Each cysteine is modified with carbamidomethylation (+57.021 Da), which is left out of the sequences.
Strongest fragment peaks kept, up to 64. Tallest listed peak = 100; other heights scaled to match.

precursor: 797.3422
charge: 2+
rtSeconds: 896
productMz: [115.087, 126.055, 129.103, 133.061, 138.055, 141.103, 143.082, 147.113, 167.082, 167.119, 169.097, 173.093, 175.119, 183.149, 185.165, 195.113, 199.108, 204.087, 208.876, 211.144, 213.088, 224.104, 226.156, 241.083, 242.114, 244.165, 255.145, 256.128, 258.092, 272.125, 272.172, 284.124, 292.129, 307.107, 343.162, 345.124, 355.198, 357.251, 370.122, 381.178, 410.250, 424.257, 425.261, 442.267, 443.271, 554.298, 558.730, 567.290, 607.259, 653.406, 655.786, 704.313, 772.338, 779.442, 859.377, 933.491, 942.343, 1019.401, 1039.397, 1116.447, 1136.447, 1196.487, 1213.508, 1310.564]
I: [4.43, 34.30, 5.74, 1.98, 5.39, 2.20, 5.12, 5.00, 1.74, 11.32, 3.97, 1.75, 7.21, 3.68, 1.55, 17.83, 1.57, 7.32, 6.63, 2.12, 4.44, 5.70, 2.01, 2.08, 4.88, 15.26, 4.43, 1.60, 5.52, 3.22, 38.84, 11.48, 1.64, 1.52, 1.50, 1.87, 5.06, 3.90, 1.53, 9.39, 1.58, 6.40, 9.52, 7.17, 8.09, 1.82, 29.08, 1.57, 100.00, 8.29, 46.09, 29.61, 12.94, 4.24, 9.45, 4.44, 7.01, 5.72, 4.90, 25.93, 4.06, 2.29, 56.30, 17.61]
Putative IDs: {"ADPPPPCSPCNEPR": "99%"}
Modified residues: only the fixed ones; Theoretical neutral mass: 1592.6712 Da; Matched intensity: 68%; Backbone bonds with an ion: 9 of 13; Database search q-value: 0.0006
Fragment ions:
int(PP-CO)	167.12
y1	175.12
int(PP)	195.11
int(DP)	213.09
y2-NH3	255.15
a3	256.13
int(PC)	258.09
y2	272.17
b3	284.12
int(PCS)	345.12
b4	381.18
y9 2+	558.73
y10 2+	607.26
y11 2+	655.79
y12 2+	704.31
y6	772.34
y7	859.38
y8	1019.40
y9	1116.45
y10-NH3	1196.49
y10	1213.51
y11	1310.56

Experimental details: Organism of origin: Felis catus. The sample: material: brain tissue; health: healthy. Cleavage enzyme: trypsin. Instrument: Q Exactive HF; fragmentation: HCD.